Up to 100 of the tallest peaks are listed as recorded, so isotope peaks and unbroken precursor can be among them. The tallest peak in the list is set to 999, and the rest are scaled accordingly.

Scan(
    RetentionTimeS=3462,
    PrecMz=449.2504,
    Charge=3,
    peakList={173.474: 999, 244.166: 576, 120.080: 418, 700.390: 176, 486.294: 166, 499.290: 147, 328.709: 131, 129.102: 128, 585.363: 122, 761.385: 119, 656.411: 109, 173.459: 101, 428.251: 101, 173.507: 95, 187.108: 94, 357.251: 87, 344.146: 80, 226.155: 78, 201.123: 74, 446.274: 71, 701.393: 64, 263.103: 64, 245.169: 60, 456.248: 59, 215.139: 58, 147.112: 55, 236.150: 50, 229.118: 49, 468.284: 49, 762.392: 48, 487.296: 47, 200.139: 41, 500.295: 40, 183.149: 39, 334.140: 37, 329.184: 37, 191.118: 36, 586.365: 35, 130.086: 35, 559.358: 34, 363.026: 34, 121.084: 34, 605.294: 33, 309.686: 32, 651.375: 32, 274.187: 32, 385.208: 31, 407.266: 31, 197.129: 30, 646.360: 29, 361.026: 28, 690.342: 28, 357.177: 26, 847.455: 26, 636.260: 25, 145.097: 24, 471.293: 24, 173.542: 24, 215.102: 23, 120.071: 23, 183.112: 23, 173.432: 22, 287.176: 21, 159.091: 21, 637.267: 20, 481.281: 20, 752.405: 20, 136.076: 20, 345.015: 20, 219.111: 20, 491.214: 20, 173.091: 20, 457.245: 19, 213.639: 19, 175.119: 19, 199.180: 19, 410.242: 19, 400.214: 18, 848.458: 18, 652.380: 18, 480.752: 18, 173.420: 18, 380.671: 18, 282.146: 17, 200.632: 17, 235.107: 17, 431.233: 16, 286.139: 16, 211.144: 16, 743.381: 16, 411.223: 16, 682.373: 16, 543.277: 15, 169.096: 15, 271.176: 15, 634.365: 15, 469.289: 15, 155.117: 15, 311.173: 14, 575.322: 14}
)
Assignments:
m/z 244.166: y2
m/z 120.080: immonium F
m/z 700.390: y6
m/z 486.294: y4
m/z 499.290: b5
m/z 129.102: y1-H2O
m/z 585.363: y5
m/z 761.385: b7
m/z 428.251: b4
m/z 187.108: internal DV-CO
m/z 357.251: y3
m/z 344.146: internal DVE
m/z 226.155: y2-H2O
m/z 201.123: internal EV-CO
m/z 701.393: y6 13C
m/z 263.103: internal FD
m/z 245.169: y2 13C
m/z 147.112: y1
m/z 229.118: internal EV
m/z 468.284: y4-H2O
m/z 762.392: b7 13C
m/z 487.296: y4 13C
m/z 200.139: b2
m/z 500.295: b5 13C
m/z 183.149: internal IP-CO
m/z 334.140: internal AFD
m/z 329.184: b3
m/z 191.118: internal AF-CO
m/z 586.365: y5 13C
m/z 130.086: y1-NH3
m/z 121.084: immonium F 13C
m/z 646.360: b6
m/z 847.455: y7
m/z 471.293: a5
m/z 215.102: internal DV
m/z 183.112: b2-NH3
m/z 481.281: b5-H2O
m/z 219.111: internal AF
m/z 491.214: internal FDVE
m/z 410.242: b4-H2O
m/z 848.458: y7 13C
m/z 235.107: internal FD-CO
m/z 211.144: internal IP
m/z 743.381: b7-H2O
m/z 411.223: b4-NH3
m/z 682.373: y6-H2O
m/z 543.277: b10-NH3^2
m/z 469.289: y4-H2O 13C
m/z 311.173: b3-H2O
Likeliest peptide: AKEVAFDVEIPK (confidence 99%)
Modifications: none; Monoisotopic mass: 1344.7289 Da; Error: +0.3 ppm; Matched intensity: 57%; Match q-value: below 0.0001

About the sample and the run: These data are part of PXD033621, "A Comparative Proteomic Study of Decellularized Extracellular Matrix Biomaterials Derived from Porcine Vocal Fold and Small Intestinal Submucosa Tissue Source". Origin (species): Sus scrofa. Sample details: material: vocal fold; treatment: native (not decellularized). The peptides result from digestion with trypsin. What were the spectra measured on? Orbitrap Fusion.